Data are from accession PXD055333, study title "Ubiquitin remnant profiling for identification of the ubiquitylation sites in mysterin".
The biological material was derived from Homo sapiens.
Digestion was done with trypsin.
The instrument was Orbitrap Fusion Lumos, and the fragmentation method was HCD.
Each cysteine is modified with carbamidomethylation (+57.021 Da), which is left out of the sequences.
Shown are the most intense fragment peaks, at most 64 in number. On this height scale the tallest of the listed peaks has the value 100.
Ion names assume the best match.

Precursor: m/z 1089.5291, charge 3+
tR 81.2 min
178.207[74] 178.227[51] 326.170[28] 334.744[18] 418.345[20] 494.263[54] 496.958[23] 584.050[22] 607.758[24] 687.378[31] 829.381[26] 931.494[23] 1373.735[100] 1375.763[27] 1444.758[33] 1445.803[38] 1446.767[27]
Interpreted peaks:
- y4, 494.263
- y11, 1373.735
- y11²⁺, 687.378
- b8, 829.381
- internal PEV, 326.170
Proposed peptides:
  MEDPGSVLSTACGTPGYVAPEVLAQK[+114.0429]PYSK [60%]
  other [40%]
Neutral mass: 3265.565 Da